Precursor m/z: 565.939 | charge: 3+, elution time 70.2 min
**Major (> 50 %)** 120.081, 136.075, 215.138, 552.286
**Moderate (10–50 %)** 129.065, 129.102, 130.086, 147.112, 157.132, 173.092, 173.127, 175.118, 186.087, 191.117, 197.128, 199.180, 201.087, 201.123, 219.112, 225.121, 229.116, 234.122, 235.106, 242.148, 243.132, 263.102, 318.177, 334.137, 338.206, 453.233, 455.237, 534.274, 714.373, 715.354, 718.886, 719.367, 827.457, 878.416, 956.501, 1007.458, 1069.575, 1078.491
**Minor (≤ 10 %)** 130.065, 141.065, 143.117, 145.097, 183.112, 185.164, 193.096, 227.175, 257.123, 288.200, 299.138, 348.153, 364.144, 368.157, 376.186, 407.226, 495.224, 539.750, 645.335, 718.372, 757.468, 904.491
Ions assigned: {"y1": 147.112, "y3": 318.177, "y4": 455.237, "y5": 552.286, "y6": 715.354, "y7": 878.416, "y8": 1007.458, "y9": 1078.491, "y9(2+)": 539.750, "b2": 243.132, "y1-H2O": 129.102, "y1-NH3": 130.086, "y8-H2O(2+)": 495.224, "b2-H2O": 225.121, "b3-H2O": 338.206, "b4-H2O": 453.233, "a2": 215.138, "int AE-CO": 173.092, "int FA-CO": 191.117, "int LL-CO": 199.180, "int AE": 201.087, "int LD-CO": 201.123, "int FA": 219.112, "int LL": 227.175, "int LD": 229.116, "int DF-CO": 235.106, "int DF": 263.102, "int DFA": 334.137, "int FAE": 348.153, "int LDF": 376.186, "imm. F": 120.081, "imm. Y": 136.075}
Leading candidate: ELLDFAEYYPHGNK 99%
Elemental formula: C79H110N18O24; Precursor neutral mass: 1694.795 Da
Apparently also in the isolation window: GAGAFGYLEITHDITK, 3+, precursor 564.96. Ions: b2 129.065, b3 186.087, b4 257.123, y6 714.373, y7 827.457, y8 956.501

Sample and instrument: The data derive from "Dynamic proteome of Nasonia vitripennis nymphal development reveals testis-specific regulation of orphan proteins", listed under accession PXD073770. This sample is of Nasonia vitripennis origin. The enzyme used for digestion was trypsin. Which instrument? Q Exactive HF.